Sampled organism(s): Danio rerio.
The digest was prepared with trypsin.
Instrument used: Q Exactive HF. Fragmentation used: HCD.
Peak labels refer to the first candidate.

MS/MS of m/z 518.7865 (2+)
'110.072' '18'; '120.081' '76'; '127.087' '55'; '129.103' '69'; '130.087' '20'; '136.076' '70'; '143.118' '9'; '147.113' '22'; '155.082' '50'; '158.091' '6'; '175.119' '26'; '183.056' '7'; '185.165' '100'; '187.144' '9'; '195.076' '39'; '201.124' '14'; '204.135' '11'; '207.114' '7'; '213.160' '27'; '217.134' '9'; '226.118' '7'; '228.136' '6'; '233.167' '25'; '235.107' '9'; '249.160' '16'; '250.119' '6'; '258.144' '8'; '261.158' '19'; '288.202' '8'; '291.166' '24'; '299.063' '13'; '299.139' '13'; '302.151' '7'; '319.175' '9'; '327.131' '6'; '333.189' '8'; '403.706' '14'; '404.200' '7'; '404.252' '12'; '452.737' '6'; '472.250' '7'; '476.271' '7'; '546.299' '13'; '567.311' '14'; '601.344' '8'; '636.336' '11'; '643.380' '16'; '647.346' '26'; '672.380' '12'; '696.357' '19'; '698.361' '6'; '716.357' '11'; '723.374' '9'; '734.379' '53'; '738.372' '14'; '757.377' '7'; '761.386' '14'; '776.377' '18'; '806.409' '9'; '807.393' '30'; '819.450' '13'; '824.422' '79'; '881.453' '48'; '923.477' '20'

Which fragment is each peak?
a2 at 185.165 | y7 at 824.422 | immonium Y at 136.076 | y1-H2O at 129.103 | y7-NH3 at 807.393 | b2 at 213.160 | y3 at 291.166 | y1 at 147.113 | y1-NH3 at 130.087 | y8 at 923.477 | y6 at 696.357 | y5 at 567.311 | y7-H2O 2+ at 403.706 | y4 at 404.252 | y2 at 204.135 | y7-H2O at 806.409 | int LSG at 258.144 | y7-NH3 2+ at 404.200

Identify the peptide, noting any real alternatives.
- LVQEYLSGK: 99%

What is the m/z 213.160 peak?
The peak at m/z 213.160 comes from b2, that is, the first 2 residues (LV), charge 1+.

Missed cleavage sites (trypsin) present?
Count: 0.

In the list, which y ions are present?
y1, y2, y3, y4, y5, y6, y7 and y8.